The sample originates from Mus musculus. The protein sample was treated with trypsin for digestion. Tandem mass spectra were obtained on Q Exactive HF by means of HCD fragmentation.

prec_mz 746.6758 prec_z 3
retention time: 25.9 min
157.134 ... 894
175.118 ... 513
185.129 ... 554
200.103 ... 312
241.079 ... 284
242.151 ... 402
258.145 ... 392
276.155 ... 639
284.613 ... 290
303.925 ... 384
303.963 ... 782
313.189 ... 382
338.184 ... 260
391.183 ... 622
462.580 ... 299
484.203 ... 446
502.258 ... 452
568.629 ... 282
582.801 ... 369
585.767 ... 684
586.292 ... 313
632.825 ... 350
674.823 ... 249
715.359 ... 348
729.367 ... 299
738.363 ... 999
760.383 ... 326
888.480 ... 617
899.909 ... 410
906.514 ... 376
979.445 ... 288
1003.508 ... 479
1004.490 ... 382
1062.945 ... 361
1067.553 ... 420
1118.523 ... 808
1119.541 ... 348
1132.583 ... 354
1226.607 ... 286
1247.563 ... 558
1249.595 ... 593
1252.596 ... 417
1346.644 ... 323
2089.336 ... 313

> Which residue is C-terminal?
K, that is, lysine.

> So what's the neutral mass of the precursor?
By the relation M = (m/z − 1.00728) × 3, M is 2237.006 Da.

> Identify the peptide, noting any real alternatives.
LAQESTM(+15.99)DVEN(+0.98)DKQQLDEK
Match confidence: high

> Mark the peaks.
m/z 157.134: a2
m/z 185.129: b2
m/z 258.145: y2-H2O
m/z 276.155: y2
m/z 313.189: b3
m/z 391.183: y3
m/z 502.258: y8 2+
m/z 760.383: y6
m/z 888.480: y7
m/z 1003.508: y8
m/z 1118.523: y9
m/z 1247.563: y10
m/z 1346.644: y11

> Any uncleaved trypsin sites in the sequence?
The count is 1, after K13.

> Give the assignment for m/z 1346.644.
The m/z 1346.644 peak is y11, meaning the last 11 residues (VENDKQQLDEK), charge 1+.

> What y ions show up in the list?
y2, y3, y6, y7, y8, y9, y10 and y11.

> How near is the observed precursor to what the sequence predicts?
The calculated m/z is 746.6741, so the error is +2.2 ppm.